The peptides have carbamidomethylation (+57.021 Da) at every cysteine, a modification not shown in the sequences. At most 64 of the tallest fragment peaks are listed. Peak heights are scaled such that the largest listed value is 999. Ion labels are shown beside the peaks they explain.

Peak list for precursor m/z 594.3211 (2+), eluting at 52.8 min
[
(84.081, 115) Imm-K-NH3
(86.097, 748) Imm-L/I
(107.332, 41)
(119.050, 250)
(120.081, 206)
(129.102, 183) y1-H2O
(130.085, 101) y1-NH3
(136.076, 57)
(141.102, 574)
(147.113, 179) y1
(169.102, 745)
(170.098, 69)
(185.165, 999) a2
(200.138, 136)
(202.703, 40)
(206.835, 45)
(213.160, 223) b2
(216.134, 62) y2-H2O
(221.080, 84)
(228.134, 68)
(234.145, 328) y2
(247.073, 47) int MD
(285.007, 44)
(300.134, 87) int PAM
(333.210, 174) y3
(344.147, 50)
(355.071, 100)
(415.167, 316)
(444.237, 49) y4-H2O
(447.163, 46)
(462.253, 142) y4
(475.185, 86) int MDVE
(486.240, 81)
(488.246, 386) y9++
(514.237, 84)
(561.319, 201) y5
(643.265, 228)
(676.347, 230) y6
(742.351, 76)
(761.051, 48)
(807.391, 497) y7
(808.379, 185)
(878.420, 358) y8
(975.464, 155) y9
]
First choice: IVPAMDVEVSK
Match confidence: 99%
Modified residues: none
Molecular formula: C52H90N12O17S
Explained intensity: 60%
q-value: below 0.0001
Organism: Streptococcus pneumoniae
Precursor neutral mass: 1186.628 Da
Order not shown by the fragments: I1-V2

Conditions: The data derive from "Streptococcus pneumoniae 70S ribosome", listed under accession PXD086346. Sampled organism(s): Streptococcus pneumoniae TIGR4. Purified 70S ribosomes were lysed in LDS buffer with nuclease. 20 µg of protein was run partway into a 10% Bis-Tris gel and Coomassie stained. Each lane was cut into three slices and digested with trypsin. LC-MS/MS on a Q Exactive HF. Conditions of this sample: strain: TIGR4; material: purified 70S ribosome; genotype: wild type; extract: in-gel trypsin digest, three gel slices. Protein cleavage by trypsin. The instrument was Q Exactive HF.